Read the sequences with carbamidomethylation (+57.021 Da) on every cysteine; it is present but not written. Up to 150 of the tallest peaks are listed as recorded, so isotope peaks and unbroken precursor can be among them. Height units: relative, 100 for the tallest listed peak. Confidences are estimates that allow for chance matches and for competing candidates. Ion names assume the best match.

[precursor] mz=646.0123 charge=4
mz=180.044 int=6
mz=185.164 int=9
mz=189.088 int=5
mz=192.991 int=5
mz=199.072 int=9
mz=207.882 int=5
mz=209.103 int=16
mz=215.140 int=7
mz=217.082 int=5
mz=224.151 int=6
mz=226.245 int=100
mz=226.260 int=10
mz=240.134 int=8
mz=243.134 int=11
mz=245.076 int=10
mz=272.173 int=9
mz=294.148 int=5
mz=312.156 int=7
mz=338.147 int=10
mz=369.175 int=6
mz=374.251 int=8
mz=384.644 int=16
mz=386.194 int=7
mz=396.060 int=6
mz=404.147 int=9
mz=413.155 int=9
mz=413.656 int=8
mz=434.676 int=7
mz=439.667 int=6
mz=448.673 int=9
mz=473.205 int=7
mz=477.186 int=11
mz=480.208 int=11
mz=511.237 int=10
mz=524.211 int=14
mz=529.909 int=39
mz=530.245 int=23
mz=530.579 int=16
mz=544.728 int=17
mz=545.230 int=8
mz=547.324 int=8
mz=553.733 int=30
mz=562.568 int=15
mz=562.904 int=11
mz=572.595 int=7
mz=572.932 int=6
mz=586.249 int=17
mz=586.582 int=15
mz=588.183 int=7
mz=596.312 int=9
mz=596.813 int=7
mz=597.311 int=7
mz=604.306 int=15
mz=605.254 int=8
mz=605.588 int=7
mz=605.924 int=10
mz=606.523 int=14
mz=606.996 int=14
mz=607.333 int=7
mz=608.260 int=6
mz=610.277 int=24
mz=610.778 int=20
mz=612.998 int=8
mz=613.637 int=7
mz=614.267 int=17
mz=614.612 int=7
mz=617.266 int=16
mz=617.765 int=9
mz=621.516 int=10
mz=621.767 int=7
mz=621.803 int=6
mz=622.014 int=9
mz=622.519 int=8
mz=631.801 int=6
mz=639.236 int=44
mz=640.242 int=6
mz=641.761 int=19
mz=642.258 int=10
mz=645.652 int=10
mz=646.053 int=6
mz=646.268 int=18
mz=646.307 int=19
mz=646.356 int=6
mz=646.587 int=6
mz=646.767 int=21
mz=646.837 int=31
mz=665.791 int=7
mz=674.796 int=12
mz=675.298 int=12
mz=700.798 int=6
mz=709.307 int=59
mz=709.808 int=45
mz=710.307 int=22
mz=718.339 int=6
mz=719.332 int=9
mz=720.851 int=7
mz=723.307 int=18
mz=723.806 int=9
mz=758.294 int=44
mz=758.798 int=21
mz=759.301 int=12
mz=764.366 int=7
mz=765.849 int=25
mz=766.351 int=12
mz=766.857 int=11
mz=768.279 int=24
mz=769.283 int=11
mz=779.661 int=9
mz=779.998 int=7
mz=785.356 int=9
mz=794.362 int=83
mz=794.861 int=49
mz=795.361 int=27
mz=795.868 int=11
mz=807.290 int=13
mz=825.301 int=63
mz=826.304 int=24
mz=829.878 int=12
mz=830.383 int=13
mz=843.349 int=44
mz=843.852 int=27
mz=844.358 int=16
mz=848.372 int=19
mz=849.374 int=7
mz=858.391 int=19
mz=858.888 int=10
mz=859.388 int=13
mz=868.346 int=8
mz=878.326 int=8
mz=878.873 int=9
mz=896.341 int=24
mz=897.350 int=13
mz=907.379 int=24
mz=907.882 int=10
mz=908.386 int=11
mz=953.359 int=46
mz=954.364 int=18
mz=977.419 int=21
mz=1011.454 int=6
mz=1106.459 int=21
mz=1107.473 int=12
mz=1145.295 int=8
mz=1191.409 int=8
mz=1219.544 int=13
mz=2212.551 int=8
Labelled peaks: 209.103 b2, 215.140 EL-CO internal, 217.082 ED-CO internal, 243.134 EL internal, 245.076 ED internal, 338.147 b3, 374.251 y3, 384.644 b7²⁺, 404.147 b8-H2O²⁺, 413.155 b8²⁺, 413.656 b8²⁺ iso1, 439.667 b9-H2O²⁺, 448.673 b9²⁺, 477.186 b10²⁺, 480.208 y8-H2O²⁺, 524.211 b5, 544.728 y9-H2O²⁺, 545.230 y9-H2O²⁺ iso1, 553.733 y9²⁺, 562.568 y14³⁺, 562.904 y14³⁺ iso1, 586.249 y15³⁺, 586.582 y15³⁺ iso1, 604.306 y5, 605.254 y16³⁺, 605.588 y16³⁺ iso1, 605.924 y16³⁺ iso2, 610.277 y10²⁺, 610.778 y10²⁺ iso1, 621.516 precursor-H3PO4⁴⁺, 621.767 precursor-H3PO4⁴⁺ iso1, 622.014 precursor-H3PO4⁴⁺ iso2, 639.236 b6, 640.242 b6 iso1, 665.791 y11-H2O²⁺, 674.796 y11²⁺, 675.298 y11²⁺ iso1, 709.307 y12-H3PO4²⁺, 709.808 y12-H3PO4²⁺ iso1, 710.307 y12-H3PO4²⁺ iso2, 719.332 y6, 758.294 y12²⁺, 758.798 y12²⁺ iso1, 759.301 y12²⁺ iso2, 765.849 y13-H3PO4²⁺, 766.351 y13-H3PO4²⁺ iso1, 766.857 y13-H3PO4²⁺ iso2, 768.279 b7, 769.283 b7 iso1, 794.362 y14-H3PO4²⁺, 794.861 y14-H3PO4²⁺ iso1, 795.361 y14-H3PO4²⁺ iso2, 795.868 y14-H3PO4²⁺ iso3, 807.290 b8-H2O, 825.301 b8, 826.304 b8 iso1, 829.878 y15-H3PO4²⁺, 830.383 y15-H3PO4²⁺ iso1, 843.349 y14²⁺, 843.852 y14²⁺ iso1, 844.358 y14²⁺ iso2, 848.372 y7, 849.374 y7 iso1, 858.391 y16-H3PO4²⁺, 858.888 y16-H3PO4²⁺ iso1, 859.388 y16-H3PO4²⁺ iso2, 868.346 a9, 878.326 b9-H2O, 878.873 y15²⁺, 896.341 b9, 897.350 b9 iso1, 907.379 y16²⁺, 907.882 y16²⁺ iso1, 908.386 y16²⁺ iso2, 953.359 b10, 954.364 b10 iso1, 977.419 y8, 1106.459 y9, 1219.544 y10
First choice: AHEGEDEGAGLS(ph)ELEEEDDDAKR
ID confidence: 0.99
Chemical formula: C99H154N29O50P
Theoretical neutral mass: 2580.0137 Da
Precursor mass error: +2.5 ppm
Matched intensity: 66%
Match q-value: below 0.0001
Residues whose order the peaks leave open: A1-H2, G4-E5, A21-R23

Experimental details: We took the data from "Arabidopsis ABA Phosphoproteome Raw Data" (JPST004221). Species: Arabidopsis thaliana. Experimental condition: strain: Col-0; genotype: wild type; material: root; treatment: abscisic acid (ABA); dose: 50 µM; time: 0 min; extract: phosphopeptide enrichment (HAMMOC). Digestion was done with trypsin. Instrument and fragmentation method: Q Exactive, HCD.